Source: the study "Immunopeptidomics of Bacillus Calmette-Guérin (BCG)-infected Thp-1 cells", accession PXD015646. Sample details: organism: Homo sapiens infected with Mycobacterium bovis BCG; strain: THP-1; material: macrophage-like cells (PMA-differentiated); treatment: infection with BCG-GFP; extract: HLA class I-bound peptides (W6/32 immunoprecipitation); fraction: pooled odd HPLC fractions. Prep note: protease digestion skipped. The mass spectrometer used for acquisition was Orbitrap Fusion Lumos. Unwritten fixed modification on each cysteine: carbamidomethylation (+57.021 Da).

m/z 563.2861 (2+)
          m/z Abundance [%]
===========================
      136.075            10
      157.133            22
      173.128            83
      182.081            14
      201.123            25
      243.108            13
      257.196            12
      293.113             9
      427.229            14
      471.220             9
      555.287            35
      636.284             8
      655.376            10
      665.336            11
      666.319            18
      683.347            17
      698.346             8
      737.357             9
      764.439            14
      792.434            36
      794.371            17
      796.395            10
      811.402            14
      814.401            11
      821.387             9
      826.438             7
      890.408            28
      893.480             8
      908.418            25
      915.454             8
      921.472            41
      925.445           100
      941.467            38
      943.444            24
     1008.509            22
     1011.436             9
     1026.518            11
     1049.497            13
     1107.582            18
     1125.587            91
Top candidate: SLNQQGAHSAL
Confidence: very strong, 99%
Chemical formula: C46H76N16O17 | Theoretical neutral mass: 1124.5574 Da | Precursor error: +0.2 ppm
Ion assignments: y4 = 427.23 | y6 +GA = 555.29 | y7 +Q = 683.35 | y8 +Q = 811.40 | y9 +N = 925.45 | b2 +SL = 201.12 | y7-18 = 665.34 | y7-17 = 666.32 | y8-17 = 794.37 | y9-17 = 908.42 | a2 = 173.13 | int(NQ) = 243.11